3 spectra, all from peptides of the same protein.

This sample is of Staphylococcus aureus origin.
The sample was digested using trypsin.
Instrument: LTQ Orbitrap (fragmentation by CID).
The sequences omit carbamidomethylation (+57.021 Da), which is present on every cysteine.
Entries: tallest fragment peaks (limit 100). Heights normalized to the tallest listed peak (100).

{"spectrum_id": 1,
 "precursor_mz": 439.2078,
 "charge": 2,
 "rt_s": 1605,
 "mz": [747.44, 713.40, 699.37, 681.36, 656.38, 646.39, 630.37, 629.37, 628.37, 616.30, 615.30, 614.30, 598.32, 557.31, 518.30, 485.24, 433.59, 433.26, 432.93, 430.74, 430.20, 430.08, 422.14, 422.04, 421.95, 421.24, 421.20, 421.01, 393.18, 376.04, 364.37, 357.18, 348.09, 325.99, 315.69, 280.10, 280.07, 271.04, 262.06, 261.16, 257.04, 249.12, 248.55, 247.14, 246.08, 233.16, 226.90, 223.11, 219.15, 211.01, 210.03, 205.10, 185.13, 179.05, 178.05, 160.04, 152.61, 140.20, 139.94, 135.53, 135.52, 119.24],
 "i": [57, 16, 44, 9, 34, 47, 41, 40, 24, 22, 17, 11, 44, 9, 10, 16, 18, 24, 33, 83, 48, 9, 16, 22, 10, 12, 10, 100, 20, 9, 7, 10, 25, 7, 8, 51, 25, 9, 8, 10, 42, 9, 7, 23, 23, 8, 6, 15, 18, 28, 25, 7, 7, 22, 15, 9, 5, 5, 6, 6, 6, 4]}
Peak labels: y1 +C 179.05, y2 +T 280.10, y3 +L 393.18, b2 +AI 185.13, b4 +GD 357.18, b5 +Q 485.24, b6 +L 598.32, b7 +T 699.37, b7-H2O 681.36, parent-H2O^2 430.20
Proposed peptide: AIGDQLTC - high, 95%

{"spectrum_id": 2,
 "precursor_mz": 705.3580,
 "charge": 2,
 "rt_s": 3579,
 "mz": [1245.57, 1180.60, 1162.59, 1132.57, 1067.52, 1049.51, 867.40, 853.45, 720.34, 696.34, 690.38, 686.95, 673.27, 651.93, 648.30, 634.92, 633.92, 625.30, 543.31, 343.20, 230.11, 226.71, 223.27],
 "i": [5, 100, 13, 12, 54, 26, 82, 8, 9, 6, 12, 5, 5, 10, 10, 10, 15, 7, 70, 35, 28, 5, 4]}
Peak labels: y2 +PN 230.11, y3 +L 343.20, y5 +TV 543.31, y6 +F 690.38, y7 +Y 853.45, b5 720.34, b6 +F 867.40, b8 +TV 1067.52, b9 +L 1180.60, b8-H2O 1049.51, b9-H2O 1162.59
Proposed peptide: EIWQYFTVLPN - very high, 99%

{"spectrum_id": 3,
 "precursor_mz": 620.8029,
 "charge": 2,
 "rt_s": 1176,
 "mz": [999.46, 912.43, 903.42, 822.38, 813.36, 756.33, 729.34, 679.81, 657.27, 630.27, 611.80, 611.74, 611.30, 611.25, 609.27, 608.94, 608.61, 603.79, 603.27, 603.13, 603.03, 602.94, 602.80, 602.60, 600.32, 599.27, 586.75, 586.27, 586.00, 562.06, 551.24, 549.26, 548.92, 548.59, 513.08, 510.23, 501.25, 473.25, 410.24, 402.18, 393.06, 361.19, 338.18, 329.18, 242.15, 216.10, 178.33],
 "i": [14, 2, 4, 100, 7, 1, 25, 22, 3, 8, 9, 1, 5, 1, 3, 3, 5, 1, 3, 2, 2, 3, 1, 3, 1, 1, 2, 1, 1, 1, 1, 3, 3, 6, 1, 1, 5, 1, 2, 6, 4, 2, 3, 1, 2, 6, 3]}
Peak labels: y2 +YR 338.18, y4 +GD 510.23, y5 +M[Oxidation] 657.27, y6 +V 756.33, y7 +G 813.36, y8 +V 912.43, y9 +S 999.46, b2 +IQ 242.15, b3 +S 329.18, b9 903.42, b4-H2O 410.24, parent-H2O^2 611.80
Proposed peptide: IQSVGVM[Oxidation]GDYR - very high, 99%

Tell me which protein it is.
GMP synthase [glutamine-hydrolyzing] (guaA, P64296).

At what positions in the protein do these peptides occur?
AIGDQLTC (241-248), EIWQYFTVLPN (431-441), IQSVGVMGDYR (442-452).

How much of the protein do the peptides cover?
Together they cover 30 out of 513 residues (6%).